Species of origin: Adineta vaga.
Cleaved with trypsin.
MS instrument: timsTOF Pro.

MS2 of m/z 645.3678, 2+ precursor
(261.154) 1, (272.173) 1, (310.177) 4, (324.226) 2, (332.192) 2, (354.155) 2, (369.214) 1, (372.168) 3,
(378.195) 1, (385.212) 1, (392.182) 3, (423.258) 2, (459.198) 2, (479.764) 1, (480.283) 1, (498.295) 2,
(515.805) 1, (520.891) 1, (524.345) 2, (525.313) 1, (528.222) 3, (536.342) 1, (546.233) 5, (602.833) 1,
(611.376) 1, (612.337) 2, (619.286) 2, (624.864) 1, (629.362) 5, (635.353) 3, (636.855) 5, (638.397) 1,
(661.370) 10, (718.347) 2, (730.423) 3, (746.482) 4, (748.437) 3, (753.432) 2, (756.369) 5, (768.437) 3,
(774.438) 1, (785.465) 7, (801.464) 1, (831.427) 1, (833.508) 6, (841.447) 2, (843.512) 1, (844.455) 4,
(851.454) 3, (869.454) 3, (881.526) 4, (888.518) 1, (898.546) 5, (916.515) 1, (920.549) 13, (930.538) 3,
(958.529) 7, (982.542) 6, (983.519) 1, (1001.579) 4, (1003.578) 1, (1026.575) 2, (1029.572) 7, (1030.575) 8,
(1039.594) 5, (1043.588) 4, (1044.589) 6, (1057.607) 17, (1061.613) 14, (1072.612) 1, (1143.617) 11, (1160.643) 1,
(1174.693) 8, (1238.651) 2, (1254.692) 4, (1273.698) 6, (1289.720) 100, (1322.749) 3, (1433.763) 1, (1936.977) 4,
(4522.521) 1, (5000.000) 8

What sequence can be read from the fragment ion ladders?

Given a precursor m/z of 645.3678 and a charge of 2+, the neutral mass equals 1288.721 Da.

With water plus a proton (19.018) as the starting point, the y ladder from the C-terminus reads:
y2 261.154: +242.136 = a gap that fits E + L/I, or K + N (order open)
y3 332.192: +71.038 = A
y(n) 629.362: +297.170 = an unassigned stretch
y(n) 785.465: +156.103 = R
y(n) 898.546: +113.081 = L/I
y(n) 1061.613: +163.067 = Y
y(n) 1174.693: +113.080 = L/I
The last y ion falls 115.04 short of MH+, which corresponds to D

Start at 1.007 (a proton) and follow the b series from the N-terminus:
b(n) 392.182: +391.175 = an unassigned stretch
b(n) 661.370: +269.188 = a gap that fits L/I + R (order open)
b(n) 958.529: +297.159 = an unassigned stretch
b(n) 1029.572: +71.043 = A
b(n) 1143.617: +114.045 = N
What remains between the final b ion and the whole peptide (MH+, less water)? 128.10 = K

Reading, N- to C-terminus: DLYLR(297.159 Da)ANK (unresolved stretches are given as masses). L = Leu or Ile.

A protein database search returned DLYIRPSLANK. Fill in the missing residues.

- PSL: calculated 297.169, observed 297.159
The peptide's calculated mass is 1288.714 Da.

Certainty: firm
Explained peaks:
mz,ion
261.154,y2+
332.192,y3+
369.214,PSLA internal
392.182,b3+
479.764,b8++
612.337,y6-NH3+
629.362,y6+
636.855,parent-NH3++
661.370,b5+
768.437,y7-NH3+
785.465,y7+
881.526,y8-NH3+
898.546,y8+
930.538,a8+
958.529,b8+
1001.579,a9+
1029.572,b9+
1030.575,b9+ 13C
1043.588,y9-H2O+
1044.589,y9-NH3+
1061.613,y9+
1143.617,b10+
1174.693,y10+
1289.720,parent+